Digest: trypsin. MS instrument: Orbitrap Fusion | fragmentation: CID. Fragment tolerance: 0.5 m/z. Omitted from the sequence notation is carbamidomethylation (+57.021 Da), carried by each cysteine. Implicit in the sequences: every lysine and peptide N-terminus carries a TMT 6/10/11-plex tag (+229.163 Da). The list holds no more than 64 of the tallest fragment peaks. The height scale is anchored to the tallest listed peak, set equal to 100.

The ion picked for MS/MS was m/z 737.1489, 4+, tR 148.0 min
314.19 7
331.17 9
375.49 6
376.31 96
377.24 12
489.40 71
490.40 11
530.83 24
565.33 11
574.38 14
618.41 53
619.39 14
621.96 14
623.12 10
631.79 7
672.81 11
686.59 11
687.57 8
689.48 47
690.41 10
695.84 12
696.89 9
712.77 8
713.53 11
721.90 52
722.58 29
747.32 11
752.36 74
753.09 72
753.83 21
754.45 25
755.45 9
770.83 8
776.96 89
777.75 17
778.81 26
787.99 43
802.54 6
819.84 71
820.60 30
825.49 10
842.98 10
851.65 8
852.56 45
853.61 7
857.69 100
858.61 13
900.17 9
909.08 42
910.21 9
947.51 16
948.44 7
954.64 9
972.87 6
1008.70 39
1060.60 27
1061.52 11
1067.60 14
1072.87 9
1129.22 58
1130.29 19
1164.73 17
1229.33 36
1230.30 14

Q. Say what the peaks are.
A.
- 376.31: y1
- 489.40: y2
- 618.41: y3
- 689.48: y4
- 802.54: y5
- 621.96: y9^2
- 686.59: y10^2
- 721.90: y11^2
- 842.98: y13^2
- 947.51: b7
- 1060.60: b8
- 631.79: b10^2
- 695.84: b11^2
- 752.36: b12^2
- 787.99: b13^2
- 852.56: b14^2
- 909.08: b15^2
- 972.87: b16^2
- 1008.70: b17^2
- 1072.87: b18^2
- 1129.22: b19^2
- 1164.73: b20^2
- 1229.33: b21^2
- 778.81: y12^2 or b13-18^2
- 900.17: y14^2 or b15-18^2
- 377.24: y1+i
- 490.40: y2+i
- 619.39: y3+i
- 690.41: y4+i
- 948.44: b7+i
- 1061.52: b8+i

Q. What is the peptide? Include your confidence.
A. LEGDSTDLSDQIAELQAQIAELK (0.99)